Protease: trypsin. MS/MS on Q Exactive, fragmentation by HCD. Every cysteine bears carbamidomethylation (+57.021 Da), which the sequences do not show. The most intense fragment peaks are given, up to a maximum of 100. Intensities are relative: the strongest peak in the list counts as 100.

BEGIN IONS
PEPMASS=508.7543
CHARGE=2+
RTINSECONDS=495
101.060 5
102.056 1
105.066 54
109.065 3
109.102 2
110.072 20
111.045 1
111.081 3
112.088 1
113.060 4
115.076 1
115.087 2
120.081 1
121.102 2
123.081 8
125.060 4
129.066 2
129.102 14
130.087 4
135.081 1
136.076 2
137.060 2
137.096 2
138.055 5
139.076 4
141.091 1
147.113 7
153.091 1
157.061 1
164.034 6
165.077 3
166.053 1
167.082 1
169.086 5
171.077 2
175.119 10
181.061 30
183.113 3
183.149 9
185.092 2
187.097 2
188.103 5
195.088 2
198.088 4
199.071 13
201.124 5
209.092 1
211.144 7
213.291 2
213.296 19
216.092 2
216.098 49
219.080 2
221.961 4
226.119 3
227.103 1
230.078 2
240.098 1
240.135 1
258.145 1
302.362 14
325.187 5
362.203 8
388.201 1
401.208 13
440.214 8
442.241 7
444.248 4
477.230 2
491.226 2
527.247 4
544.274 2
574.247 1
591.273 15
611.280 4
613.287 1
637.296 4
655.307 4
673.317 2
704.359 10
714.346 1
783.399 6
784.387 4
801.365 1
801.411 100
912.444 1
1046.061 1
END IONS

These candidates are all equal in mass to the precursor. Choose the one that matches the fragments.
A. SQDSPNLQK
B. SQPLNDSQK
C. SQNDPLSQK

Choice B, SQPLNDSQK. In terms of matched b and y ions, the counts are 4 for A, 9 for B and 6 for C.

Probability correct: 99%
Annotation:
y1-H2O	129.102
y1-NH3	130.087
y1	147.113
internal PL-CO	183.149
a2	188.103
b2-H2O	198.088
b2-NH3	199.071
internal PL	211.144
b2	216.098
internal QP	226.119
internal ND	230.078
y2-NH3	258.145
internal PLN	325.187
y3	362.203
y7^2	401.208
internal PLND	440.214
y4	477.230
internal PLNDS	527.247
y5-NH3	574.247
y5	591.273
b6-H2O	637.296
b6	655.307
y6	704.359
y7-H2O	783.399
y7-NH3	784.387
y7	801.411
y8-NH3	912.444